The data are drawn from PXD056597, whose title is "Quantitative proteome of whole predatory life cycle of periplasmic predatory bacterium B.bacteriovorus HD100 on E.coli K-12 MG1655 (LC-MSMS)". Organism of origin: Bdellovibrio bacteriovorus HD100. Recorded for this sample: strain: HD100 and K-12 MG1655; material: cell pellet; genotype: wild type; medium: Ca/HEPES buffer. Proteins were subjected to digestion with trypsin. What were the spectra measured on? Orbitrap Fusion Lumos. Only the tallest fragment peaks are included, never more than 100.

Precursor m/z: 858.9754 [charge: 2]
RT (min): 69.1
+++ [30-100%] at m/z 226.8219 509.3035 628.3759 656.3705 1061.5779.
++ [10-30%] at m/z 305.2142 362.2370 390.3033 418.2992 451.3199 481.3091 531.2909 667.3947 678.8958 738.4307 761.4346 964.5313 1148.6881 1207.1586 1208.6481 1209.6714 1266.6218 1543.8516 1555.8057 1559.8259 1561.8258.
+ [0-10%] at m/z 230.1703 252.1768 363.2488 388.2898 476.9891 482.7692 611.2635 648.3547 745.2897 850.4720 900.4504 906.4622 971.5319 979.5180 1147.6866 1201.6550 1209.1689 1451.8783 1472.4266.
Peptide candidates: {"(+304.21)-GFFPPEASEK(+304.21)": "99%"}
Formula: C68[13C]14H123N13[15N]4O22
Monoisotopic mass: 1715.9380 Da
Precursor error: -1.0 ppm
Protein's organism: Bdellovibrio bacteriovorus
Observed mass: 1715.936 Da
Residues the ladder does not order: S8-E9
Peak labels: 305.2142 = intact tag, 362.2370 = b1, 451.3199 = y1, 481.3091 = a2, 482.7692 = y6^2, 509.3035 = b2, 531.2909 = y7^2, 611.2635 = internal PPEASE, 628.3759 = a3, 656.3705 = b3, 667.3947 = y3, 738.4307 = y4, 850.4720 = b5, 964.5313 = y6, 979.5180 = b6, 1061.5779 = y7, 1208.6481 = y8, 1266.6218 = b9